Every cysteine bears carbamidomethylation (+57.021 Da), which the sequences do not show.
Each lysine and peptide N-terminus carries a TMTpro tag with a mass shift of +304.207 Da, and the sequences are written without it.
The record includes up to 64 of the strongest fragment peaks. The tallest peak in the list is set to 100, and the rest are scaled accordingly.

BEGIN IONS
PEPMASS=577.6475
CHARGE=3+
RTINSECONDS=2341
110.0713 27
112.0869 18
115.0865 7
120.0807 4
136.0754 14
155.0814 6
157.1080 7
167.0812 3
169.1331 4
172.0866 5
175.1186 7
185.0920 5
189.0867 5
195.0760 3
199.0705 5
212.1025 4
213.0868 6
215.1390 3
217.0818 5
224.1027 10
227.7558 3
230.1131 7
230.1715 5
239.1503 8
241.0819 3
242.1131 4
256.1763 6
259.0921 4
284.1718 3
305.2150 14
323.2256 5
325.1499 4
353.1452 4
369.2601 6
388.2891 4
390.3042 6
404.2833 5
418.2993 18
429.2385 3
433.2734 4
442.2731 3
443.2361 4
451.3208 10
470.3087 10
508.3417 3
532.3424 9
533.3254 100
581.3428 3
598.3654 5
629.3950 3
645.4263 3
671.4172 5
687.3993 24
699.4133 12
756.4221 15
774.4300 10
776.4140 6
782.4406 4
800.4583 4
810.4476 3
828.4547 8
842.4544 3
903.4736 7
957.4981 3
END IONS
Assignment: unassigned

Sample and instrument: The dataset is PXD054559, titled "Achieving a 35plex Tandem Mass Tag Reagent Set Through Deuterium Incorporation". Material from Homo sapiens was analysed. The sample: material: cells. Digest: trypsin. Spectra were acquired by HCD fragmentation.